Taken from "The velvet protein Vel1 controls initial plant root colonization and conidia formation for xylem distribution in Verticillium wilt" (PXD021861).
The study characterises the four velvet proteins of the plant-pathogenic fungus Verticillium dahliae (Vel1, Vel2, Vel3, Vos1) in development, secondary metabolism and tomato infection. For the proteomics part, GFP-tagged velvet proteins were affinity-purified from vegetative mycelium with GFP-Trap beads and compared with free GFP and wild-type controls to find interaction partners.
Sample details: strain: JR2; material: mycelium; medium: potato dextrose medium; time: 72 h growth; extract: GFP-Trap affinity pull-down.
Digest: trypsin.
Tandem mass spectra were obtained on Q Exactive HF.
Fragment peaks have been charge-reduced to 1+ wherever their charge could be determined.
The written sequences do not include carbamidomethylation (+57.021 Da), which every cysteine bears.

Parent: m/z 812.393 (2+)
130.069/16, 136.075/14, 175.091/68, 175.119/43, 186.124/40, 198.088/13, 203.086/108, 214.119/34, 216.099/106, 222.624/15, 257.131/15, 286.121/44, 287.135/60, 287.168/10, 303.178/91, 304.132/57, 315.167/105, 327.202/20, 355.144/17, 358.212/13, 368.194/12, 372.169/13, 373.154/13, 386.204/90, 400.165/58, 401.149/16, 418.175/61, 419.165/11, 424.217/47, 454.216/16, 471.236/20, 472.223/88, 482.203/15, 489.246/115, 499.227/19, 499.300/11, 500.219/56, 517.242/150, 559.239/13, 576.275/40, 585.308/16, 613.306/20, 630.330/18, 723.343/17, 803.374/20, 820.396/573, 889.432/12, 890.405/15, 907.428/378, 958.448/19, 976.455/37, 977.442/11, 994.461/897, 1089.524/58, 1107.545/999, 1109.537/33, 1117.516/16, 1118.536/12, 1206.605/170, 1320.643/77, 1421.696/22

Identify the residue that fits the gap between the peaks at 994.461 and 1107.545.
The spacing comes out at 113.084. That corresponds to leucine or isoleucine (L/I), residue mass 113.084.

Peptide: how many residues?
A total of 15 residues.

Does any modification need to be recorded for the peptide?
Modifications to report: none.

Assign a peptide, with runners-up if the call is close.
MATNVLSSPFSGEQR
Estimated confidence: almost certain

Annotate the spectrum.
a2	175.091
y1	175.119
int. NV-CO	186.124
int. TN-H2O	198.088
b2	203.086
int. NV	214.119
int. TN	216.099
b3-H2O	286.121
int. ATN	287.135
y2	303.178
b3	304.132
int. TNV	315.167
int. NVL	327.202
int. ATNV	386.204
b4-H2O	400.165
b4-NH3	401.149
b4	418.175
y8²⁺	454.216
y4-H2O	471.236
y4-NH3	472.223
y4	489.246
b5-H2O	499.227
b5-NH3	500.219
b5	517.242
y5-NH3	559.239
y5	576.275
b6-NH3	613.306
b6	630.330
y6	723.343
y7	820.396
y8-NH3	890.405
y8	907.428
y9-H2O	976.455
y9-NH3	977.442
y9	994.461
y10-H2O	1089.524
y10	1107.545
y11	1206.605
y12	1320.643
y13	1421.696